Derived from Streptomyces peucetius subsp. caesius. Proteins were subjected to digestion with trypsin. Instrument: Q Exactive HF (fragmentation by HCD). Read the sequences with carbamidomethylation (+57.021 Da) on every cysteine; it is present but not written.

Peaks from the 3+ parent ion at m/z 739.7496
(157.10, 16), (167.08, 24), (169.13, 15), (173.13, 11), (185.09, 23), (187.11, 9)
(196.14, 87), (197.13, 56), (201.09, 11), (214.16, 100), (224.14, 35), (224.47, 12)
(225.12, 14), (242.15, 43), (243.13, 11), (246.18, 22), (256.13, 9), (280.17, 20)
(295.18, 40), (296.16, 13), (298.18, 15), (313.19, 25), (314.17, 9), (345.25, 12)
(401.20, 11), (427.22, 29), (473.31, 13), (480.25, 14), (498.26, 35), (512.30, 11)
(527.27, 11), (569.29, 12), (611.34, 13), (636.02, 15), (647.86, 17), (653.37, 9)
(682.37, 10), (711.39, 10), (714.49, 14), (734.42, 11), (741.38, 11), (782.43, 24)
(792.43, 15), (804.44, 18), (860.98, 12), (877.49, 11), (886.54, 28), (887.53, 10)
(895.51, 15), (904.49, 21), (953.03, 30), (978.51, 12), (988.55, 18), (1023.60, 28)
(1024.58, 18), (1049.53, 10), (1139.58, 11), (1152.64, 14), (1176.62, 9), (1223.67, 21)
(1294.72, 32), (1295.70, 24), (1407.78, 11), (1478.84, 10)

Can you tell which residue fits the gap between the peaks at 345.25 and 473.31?
gap=128.06; residue=glutamine (Q); residue mass=128.06

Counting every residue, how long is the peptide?
Number of residues: 21.

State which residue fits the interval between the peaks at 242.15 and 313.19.
The difference is 71.04, which corresponds to alanine (A), residue mass 71.04.

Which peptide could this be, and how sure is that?
* QIAPSLEAIAAEHGDKIQVVK | 99%

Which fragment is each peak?
246.18 -> y2 | 345.25 -> y3 | 173.13 -> y3^2 | 473.31 -> y4 | 714.49 -> y6 | 886.54 -> y8 | 1023.60 -> y9 | 512.30 -> y9^2 | 1152.64 -> y10 | 1223.67 -> y11 | 1294.72 -> y12 | 647.86 -> y12^2 | 1478.84 -> y14 | 804.44 -> y15^2 | 860.98 -> y16^2 | 953.03 -> y18^2 | 988.55 -> y19^2 | 242.15 -> b2 | 313.19 -> b3 | 224.14 -> b2-H2O | 225.12 -> b2-NH3 | 295.18 -> b3-H2O | 480.25 -> b5-NH3 | 792.43 -> b8-H2O | 1176.62 -> b12-H2O | 214.16 -> a2 | 157.10 -> internal PS-CO | 167.08 -> internal PS-H2O | 185.09 -> internal PS | 201.09 -> internal EA | 243.13 -> internal LE | 256.13 -> internal APS | 280.17 -> internal PSL-H2O | 298.18 -> internal PSL | 314.17 -> internal LEA | 401.20 -> internal SLEA | 427.22 -> internal PSLE | 498.26 -> internal PSLEA | 611.34 -> internal PSLEAI

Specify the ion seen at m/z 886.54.
The signal at m/z 886.54 is annotated y8: the last 8 residues (GDKIQVVK), charge 1+.

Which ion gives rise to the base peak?
m/z 214.16 = a2; the first 2 residues (QI), charge 1+, minus CO.